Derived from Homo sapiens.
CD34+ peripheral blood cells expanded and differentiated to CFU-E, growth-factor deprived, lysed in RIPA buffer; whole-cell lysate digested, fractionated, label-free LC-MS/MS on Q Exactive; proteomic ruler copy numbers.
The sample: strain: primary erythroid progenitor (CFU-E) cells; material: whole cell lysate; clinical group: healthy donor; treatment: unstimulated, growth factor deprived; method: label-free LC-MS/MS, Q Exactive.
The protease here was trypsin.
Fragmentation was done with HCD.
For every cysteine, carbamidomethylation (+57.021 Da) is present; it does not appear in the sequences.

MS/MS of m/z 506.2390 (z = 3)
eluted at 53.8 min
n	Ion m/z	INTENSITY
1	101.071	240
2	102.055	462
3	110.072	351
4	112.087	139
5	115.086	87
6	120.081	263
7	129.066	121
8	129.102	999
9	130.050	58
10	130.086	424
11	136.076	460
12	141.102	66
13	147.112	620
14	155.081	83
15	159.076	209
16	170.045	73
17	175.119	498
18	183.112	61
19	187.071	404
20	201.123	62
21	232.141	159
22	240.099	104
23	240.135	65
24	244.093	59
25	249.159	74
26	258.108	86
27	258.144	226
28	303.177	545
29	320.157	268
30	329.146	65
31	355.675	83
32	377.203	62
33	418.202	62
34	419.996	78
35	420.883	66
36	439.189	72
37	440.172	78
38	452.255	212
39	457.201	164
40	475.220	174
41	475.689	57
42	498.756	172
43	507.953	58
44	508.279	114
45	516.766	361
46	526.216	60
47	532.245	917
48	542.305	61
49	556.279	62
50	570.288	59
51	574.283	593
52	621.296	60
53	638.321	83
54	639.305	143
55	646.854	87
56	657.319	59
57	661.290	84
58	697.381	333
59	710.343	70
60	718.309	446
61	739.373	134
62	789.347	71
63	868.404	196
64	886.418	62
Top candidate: QAEQLSAAGEGGDAGR
Assignment confidence: 99%
Molecular formula: C59H97N21O26
Error: +2.5 ppm
Protein match: RNA-binding protein PNO1 (PNO1, Q9NRX1)
Position in protein: 31-46
Species: Homo sapiens
Precursor neutral mass: 1515.695 Da
Interpreted peaks:
175.119 → y1
232.141 → y2
303.177 → y3
418.202 → y4
475.220 → y5
532.245 → y6
661.290 → y7
718.309 → y8
789.347 → y9
329.146 → b3
457.201 → b4
570.288 → b5
657.319 → b6
439.189 → b4-H2O
440.172 → b4-NH3
639.305 → b6-H2O
710.343 → b7-H2O
101.071 → a1
240.099 → int AGE-H2O
244.093 → int GEG
258.108 → int AGE
102.055 → imm E
112.087 → imm R-NH3